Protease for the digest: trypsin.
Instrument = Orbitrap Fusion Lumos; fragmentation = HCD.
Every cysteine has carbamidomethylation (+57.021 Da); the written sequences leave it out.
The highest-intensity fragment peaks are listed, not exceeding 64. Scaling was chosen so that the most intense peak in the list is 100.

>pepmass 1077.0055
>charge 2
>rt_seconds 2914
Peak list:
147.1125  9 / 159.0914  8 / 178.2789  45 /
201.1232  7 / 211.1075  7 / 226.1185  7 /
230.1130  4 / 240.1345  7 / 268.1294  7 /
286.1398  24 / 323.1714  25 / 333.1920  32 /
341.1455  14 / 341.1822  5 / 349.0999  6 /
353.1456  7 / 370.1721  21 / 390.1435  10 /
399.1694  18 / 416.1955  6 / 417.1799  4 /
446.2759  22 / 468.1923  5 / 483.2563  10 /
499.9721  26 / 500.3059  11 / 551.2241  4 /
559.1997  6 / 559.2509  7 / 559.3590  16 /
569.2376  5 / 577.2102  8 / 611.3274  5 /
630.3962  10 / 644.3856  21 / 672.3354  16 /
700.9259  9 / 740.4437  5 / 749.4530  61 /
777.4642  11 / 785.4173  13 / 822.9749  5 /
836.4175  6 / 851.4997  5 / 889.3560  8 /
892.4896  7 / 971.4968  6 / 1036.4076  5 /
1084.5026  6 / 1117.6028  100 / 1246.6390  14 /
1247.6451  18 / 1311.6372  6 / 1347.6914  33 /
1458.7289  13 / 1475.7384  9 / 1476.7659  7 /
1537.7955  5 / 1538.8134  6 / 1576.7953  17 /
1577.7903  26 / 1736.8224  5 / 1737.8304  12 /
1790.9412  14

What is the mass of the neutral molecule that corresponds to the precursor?
Evaluating 2 × (m/z − 1.00728) gives 2151.996 Da.

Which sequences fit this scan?
EVGMCTQTEPQDFALLWK
Estimated confidence: 99%
Other candidates: n/a

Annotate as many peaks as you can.
147.1125 -> y_1, 159.0914 -> Imm-W, 201.1232 -> a_2, 211.1075 -> b_2-H2O, 226.1185 -> int. PQ, 230.1130 -> int. TQ, 268.1294 -> b_3-H2O, 286.1398 -> b_3, 333.1920 -> y_2, 341.1455 -> int. PQD, 349.0999 -> int. GMC, 390.1435 -> int. CTQ, 399.1694 -> b_4-H2O, 417.1799 -> b_4, 446.2759 -> y_3, 559.1997 -> b_5-H2O, 559.2509 -> int. PQDFA, 559.3590 -> y_4, 577.2102 -> b_5, 630.3962 -> y_5, 672.3354 -> int. PQDFAL, 777.4642 -> y_6, 889.3560 -> b_8-H2O, 892.4896 -> y_7, 1036.4076 -> b_9, 1117.6028 -> y_9, 1246.6390 -> y_10, 1247.6451 -> y_10 iso1, 1347.6914 -> y_11, 1458.7289 -> y_12-NH3, 1475.7384 -> y_12, 1576.7953 -> y_13, 1577.7903 -> y_13 iso1, 1736.8224 -> y_14